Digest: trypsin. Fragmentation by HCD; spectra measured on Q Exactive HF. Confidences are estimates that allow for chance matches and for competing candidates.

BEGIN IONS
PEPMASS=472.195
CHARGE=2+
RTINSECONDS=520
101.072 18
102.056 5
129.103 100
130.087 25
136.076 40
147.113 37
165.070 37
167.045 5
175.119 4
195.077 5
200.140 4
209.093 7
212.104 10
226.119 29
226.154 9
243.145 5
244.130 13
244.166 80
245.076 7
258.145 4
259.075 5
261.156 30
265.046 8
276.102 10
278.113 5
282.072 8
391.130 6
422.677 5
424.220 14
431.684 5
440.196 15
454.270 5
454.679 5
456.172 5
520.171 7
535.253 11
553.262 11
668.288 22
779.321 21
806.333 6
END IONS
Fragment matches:
- y(1), 147.113
- y(2), 261.156
- y(3), 424.220
- y(4), 553.262
- y(5), 668.288
- b(2), 276.102
- b(3), 391.130
- b(4), 520.171
- y(1)-H2O, 129.103
- y(1)-NH3, 130.087
- y(2)-H2O, 243.145
- y(2)-NH3, 244.130
- y(4)-H2O, 535.253
- y(6)-NH3, 779.321
- b(2)-CH4SO, 212.104
- b(2)-NH3, 259.075
- b(4)-CH4SO, 456.172
- prec-CH4SO 2+, 440.196
- Q immonium, 101.072
- E immonium, 102.056
- Y immonium, 136.076
ID: M(ox)QDEYNK, 99%
Cleavages seen: 5 of 6
Neutral mass: 942.375 Da
Peptide ends: one end was not made by the enzyme
Order not shown by the fragments: M1-Q2